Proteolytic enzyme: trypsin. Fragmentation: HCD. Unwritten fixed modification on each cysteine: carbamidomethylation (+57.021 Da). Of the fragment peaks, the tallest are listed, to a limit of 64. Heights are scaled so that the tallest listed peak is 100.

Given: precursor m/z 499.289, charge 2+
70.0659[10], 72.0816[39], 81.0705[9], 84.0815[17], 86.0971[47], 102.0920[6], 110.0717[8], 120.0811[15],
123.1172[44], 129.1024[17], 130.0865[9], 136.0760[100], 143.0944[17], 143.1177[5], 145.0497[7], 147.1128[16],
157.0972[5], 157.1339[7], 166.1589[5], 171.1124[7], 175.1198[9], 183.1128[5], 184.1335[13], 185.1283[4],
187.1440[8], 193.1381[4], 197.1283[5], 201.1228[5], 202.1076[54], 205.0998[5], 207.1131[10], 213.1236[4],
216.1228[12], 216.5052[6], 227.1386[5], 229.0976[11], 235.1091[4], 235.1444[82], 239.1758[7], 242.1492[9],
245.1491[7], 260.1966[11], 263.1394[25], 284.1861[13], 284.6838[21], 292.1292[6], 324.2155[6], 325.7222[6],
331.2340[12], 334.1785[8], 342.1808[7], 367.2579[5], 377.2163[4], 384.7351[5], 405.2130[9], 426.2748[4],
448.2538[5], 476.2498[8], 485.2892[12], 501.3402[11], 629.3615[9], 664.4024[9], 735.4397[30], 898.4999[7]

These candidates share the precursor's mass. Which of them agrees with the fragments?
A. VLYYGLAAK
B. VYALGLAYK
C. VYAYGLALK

Final answer: C, VYAYGLALK. Matched b and y ions: 2 for A, 6 for B and 9 for C.

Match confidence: 99%
Peak assignments:
m/z 147.1128: y1
m/z 260.1966: y2
m/z 331.2340: y3
m/z 501.3402: y5
m/z 664.4024: y6
m/z 735.4397: y7
m/z 898.4999: y8
m/z 263.1394: b2
m/z 334.1785: b3
m/z 129.1024: y1-18
m/z 130.0865: y1-17
m/z 235.1444: a2
m/z 143.1177: int(GL-28)
m/z 157.1339: int(LA-28)
m/z 171.1124: int(GL)
m/z 185.1283: int(LA)
m/z 207.1131: int(YA-28)
m/z 235.1091: int(YA)
m/z 242.1492: int(GLA)
m/z 292.1292: int(AYG)
m/z 405.2130: int(AYGL)
m/z 72.0816: imm V
m/z 84.0815: imm K-17
m/z 86.0971: imm L/I
m/z 136.0760: imm Y